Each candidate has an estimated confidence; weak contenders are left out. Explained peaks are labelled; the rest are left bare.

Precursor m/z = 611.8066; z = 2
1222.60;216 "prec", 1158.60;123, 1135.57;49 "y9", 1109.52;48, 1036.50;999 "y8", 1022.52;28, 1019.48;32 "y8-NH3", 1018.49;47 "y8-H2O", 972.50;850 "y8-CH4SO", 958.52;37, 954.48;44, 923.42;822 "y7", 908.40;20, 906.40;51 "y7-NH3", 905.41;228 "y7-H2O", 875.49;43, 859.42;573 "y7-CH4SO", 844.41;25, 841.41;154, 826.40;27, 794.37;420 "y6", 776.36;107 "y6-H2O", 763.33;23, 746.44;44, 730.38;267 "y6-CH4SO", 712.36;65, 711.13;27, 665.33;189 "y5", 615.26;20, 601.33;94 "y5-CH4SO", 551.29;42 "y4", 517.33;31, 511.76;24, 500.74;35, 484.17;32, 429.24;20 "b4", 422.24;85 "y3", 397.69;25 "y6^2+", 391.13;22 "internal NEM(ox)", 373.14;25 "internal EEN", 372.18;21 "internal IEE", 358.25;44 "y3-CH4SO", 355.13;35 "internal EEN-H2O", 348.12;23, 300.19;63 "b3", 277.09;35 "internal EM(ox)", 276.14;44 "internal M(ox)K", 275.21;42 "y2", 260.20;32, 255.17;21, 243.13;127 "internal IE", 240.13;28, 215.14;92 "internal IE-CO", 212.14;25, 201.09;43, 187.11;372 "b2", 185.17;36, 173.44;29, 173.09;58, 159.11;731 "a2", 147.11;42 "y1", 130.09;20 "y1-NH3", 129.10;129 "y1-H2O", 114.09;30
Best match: SVIEENEM(ox)KK - 99%
Elemental formula: C50H87N13O20S | Precursor error: +6.2 ppm | Share of listed intensity explained: 86% | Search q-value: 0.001 | Protein match: Excitatory amino acid transporter 1 (SLC1A3, P43003) | Stretches of unproven order: none
Apparently also in the isolation window: AEM(ox)ETQKEKI, charge 2, m/z 611.81; its peaks: 201.09 b2, 260.20 y2, 348.12 b3, 517.33 y4, 746.44 y6, 875.49 y7, 1022.52 y8

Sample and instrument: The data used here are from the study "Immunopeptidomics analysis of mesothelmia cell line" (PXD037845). Source species: Homo sapiens. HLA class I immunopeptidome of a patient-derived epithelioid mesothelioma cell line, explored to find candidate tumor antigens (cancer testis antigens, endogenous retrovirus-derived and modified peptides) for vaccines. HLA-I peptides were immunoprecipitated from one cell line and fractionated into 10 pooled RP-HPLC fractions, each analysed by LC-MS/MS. Note that the peptides were measured with no protease digestion. MS instrument: Orbitrap Fusion.